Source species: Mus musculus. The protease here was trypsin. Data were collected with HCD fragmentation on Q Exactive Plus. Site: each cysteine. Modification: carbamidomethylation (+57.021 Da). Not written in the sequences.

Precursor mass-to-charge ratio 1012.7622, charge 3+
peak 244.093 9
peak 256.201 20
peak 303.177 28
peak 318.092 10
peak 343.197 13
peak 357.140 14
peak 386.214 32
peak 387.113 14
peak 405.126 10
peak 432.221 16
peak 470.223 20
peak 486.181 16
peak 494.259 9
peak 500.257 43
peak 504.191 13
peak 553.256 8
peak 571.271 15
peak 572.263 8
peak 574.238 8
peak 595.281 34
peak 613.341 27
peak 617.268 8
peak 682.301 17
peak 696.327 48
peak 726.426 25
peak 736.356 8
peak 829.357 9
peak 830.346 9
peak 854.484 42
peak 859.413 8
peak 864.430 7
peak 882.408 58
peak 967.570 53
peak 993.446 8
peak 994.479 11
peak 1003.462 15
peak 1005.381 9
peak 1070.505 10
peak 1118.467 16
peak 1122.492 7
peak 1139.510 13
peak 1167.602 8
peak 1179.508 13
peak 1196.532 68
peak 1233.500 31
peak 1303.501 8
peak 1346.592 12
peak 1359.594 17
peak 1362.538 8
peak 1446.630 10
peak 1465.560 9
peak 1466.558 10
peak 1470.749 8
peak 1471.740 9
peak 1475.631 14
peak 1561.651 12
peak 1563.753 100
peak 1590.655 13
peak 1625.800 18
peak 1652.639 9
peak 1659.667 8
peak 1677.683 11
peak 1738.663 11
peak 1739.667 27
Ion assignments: 303.18 is y2 +QR, 432.22 is y3 +E, 595.28 is y4 +Y, 696.33 is y5 +T, 882.41 is y6 +W, 1139.51 is y8 +QE, 1196.53 is y9 +G, 1359.59 is y10 +Y, 1446.63 is y11 +S, 1561.65 is y12 +D, 1118.47 is b9, 1233.50 is b10 +D, 1346.59 is b11 +L, 1475.63 is b12 +E, 1590.66 is b13 +D, 1677.68 is b14 +S, 993.45 is y7-18, 1122.49 is y8-17, 1179.51 is y9-17, 1659.67 is b14-18, 830.35 is b14-18^2
Proposed peptide: LDWDDRTTN[Deamidated]DLEDSYGQEWTYEQR
Est. probability: 95%
Could also be: none
Mods: deamidation on N9
Chemical formula: C130H182N34O51
Bonds covered: 13 of 23
Protein match: Sodium/potassium-transporting ATPase subunit alpha-2 (Atp1a2, Q6PIE5)
Residues: 885-908
Species: Mus musculus